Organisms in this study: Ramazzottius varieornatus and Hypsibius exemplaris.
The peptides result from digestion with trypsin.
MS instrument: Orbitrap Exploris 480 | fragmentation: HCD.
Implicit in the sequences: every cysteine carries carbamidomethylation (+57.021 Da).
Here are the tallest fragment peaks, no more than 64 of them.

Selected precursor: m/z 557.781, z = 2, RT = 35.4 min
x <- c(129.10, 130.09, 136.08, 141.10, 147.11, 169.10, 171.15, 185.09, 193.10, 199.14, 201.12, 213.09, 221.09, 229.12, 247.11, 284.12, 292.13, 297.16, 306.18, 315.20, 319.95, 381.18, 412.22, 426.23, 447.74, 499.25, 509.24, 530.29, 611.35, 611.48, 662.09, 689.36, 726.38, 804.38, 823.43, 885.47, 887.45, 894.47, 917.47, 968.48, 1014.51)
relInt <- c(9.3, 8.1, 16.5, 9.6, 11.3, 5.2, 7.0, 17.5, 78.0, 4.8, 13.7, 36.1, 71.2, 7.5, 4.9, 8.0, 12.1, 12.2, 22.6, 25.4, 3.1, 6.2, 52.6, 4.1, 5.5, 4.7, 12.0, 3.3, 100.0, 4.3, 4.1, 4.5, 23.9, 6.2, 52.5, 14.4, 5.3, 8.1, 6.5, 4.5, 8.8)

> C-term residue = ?
Lysine, i.e. K.

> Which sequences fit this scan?
GYAPDPAQPAK
Confidence: high, 99%

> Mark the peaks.
129.10,y1-H2O
130.09,y1-NH3
136.08,immonium Y
141.10,internal AP-CO
147.11,y1
169.10,internal AP
185.09,internal PD-CO
193.10,a2
201.12,y2-NH3
213.09,internal PD
221.09,b2
284.12,internal APD
292.13,b3
297.16,internal PAQ
306.18,y6++
315.20,y3
381.18,internal APDP
412.22,y8++
426.23,y4-NH3
447.74,y9++
509.24,internal PDPAQ
611.35,y6
726.38,y7
823.43,y8
894.47,y9